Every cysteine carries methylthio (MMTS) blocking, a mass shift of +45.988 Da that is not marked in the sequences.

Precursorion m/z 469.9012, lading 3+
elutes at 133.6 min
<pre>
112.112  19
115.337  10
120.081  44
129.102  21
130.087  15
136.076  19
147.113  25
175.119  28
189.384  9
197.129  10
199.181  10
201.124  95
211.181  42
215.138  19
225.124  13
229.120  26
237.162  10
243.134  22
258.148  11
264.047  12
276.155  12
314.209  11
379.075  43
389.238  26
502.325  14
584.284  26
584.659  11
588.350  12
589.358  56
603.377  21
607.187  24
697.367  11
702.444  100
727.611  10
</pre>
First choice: DICNDVLSLLEK [firm, 99%]
Formula: C59H102N14O21S2
Calculated mass: 1406.6785 Da
Error: +2.3 ppm
Share of listed intensity explained: 65%
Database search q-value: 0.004
Observed mass: 1406.682 Da
Stretches of unproven order: D1-I2, C3-D5
Peak identities: [(702.444, "y6+"), (201.124, "a2+"), (589.358, "y5+"), (379.075, "internal-CND"), (229.120, "b2+"), (389.238, "y3+"), (147.113, "y1+"), (607.187, "b5+"), (243.134, "internal-LE"), (129.102, "y1-H2O+"), (215.138, "internal-LE-CO"), (130.087, "y1-NH3+"), (502.325, "y4+"), (225.124, "internal-LE-H2O"), (264.047, "internal-CN"), (276.155, "y2+"), (314.209, "internal-LSL"), (258.148, "y2-H2O+")]

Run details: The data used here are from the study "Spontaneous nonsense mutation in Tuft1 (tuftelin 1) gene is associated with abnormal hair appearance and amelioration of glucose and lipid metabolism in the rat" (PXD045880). Species of origin: Rattus norvegicus. Proteolytic enzyme: trypsin. Spectra from Orbitrap Exploris 480, fragmentation method HCD.